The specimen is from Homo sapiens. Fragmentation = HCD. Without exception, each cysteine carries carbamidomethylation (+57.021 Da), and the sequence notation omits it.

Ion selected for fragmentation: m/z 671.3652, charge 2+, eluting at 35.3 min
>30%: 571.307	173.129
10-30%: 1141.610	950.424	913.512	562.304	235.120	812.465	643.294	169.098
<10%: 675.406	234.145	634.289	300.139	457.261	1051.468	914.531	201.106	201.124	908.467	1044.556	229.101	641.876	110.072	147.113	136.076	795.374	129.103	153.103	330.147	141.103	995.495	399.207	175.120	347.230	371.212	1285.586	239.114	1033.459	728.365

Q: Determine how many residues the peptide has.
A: Its length is 12 residues.

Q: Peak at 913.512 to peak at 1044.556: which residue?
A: Measured gap 131.044 versus residue mass 131.040: a match to methionine (M).

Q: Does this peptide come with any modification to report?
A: No modifications to list.

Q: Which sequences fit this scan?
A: SLPMTHSLQLSK (0.99)

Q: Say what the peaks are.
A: H immonium = 110.072, y1-H2O = 129.103, y1 = 147.113, a2 = 173.129, int(PM-CO) = 201.106, b2 = 201.124, int(PM) = 229.101, y2 = 234.145, int(TH) = 239.114, int(PMT) = 330.147, y3 = 347.230, y8(2+) = 457.261, y10-H2O(2+) = 562.304, y10(2+) = 571.307, y6 = 675.406, y7 = 812.465, y8 = 913.512, b9 = 995.495, y9 = 1044.556, y10 = 1141.610

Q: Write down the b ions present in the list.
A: b2 and b9.

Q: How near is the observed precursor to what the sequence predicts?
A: The deviation from the calculated m/z of 671.3634 is +2.7 ppm.